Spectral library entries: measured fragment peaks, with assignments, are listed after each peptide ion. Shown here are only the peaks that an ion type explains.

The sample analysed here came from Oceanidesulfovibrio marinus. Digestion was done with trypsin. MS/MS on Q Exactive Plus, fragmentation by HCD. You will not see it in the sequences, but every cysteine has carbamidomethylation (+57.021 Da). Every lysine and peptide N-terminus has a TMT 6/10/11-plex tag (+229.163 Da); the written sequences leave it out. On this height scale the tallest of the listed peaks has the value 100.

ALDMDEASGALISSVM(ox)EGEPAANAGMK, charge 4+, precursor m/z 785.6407
(1416.731, 10) (b12+)
(1303.640, 17) (b11+)
(1190.553, 25) (b10+)
(988.546, 37) (y8+)
(975.460, 12) (b7+)
(904.429, 18) (b6+)
(820.453, 13) (y6+)
(775.385, 20) (b5+)
(749.417, 23) (y5+)
(660.358, 11) (b4+)
(652.323, 10) (y11++)
(635.377, 21) (y4+)
(564.337, 82) (y3+)
(529.318, 8) (b3+)
(507.316, 18) (y2+)
(494.775, 24) (y8++)
(486.263, 11) (y8-NH3++)
(463.147, 10) (internal M(ox)EGE)
(425.213, 12) (internal PAANA)
(376.275, 100) (y1+)
(354.176, 11) (internal PAAN)
(240.134, 13) (internal PAA)
(230.170, 50) (whole tag)
(102.055, 12) (immonium E)
Reliability: 99%

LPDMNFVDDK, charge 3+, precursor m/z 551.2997
(947.485, 11) (b6+)
(919.492, 5) (a6+)
(852.468, 3) (y5+)
(800.417, 49) (b5+)
(772.423, 4) (a5+)
(705.397, 18) (y4+)
(686.374, 17) (b4+)
(606.329, 72) (y3+)
(588.317, 4) (y3-H2O+)
(555.333, 36) (b3+)
(491.302, 25) (y2+)
(458.170, 2) (internal PDMN)
(376.275, 38) (y1+)
(343.254, 16) (b1+)
(315.259, 3) (a1+)
(247.144, 1) (internal FV)
(246.156, 1) (y2++)
(246.090, 3) (internal MN)
(230.170, 17) (whole tag)
(219.149, 6) (internal FV-CO)
(215.102, 2) (internal VD)
(187.108, 2) (internal VD-CO)
(120.081, 100) (immonium F)
(104.053, 14) (immonium M)
Reliability: 99%

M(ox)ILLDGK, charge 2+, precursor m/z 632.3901
(887.576, 2) (y6+)
(831.485, 2) (b5+)
(774.492, 3) (y5+)
(767.487, 5) (b5-CH4SO+)
(661.408, 3) (y4+)
(652.459, 1) (b4-CH4SO+)
(603.374, 1) (b3+)
(600.392, 100) (precursor-CH4SO++)
(548.324, 4) (y3+)
(539.376, 2) (b3-CH4SO+)
(490.290, 1) (b2+)
(433.297, 15) (y2+)
(426.291, 2) (b2-CH4SO+)
(377.205, 3) (b1+)
(376.275, 4) (y1+)
(230.170, 13) (whole tag)
Reliability: 99%

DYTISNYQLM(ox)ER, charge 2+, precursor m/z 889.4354
(1369.677, 2) (y11-CH4SO+)
(1327.675, 1) (b9+)
(1214.590, 2) (b8+)
(1206.612, 1) (y10-CH4SO+)
(1105.564, 1) (y9-CH4SO+)
(1086.530, 1) (b7+)
(1056.477, 1) (y8+)
(992.480, 2) (y8-CH4SO+)
(923.466, 2) (b6+)
(880.929, 3) (precursor-NH3++)
(880.429, 2) (precursor-H2O++)
(857.436, 100) (precursor-CH4SO++)
(809.423, 1) (b5+)
(722.391, 4) (b4+)
(609.307, 4) (b3+)
(508.260, 4) (b2+)
(480.265, 2) (a2+)
(345.196, 9) (b1+)
(304.161, 1) (y2+)
(230.170, 5) (whole tag)
(175.119, 8) (y1+)
(136.076, 1) (immonium Y)
Reliability: 99%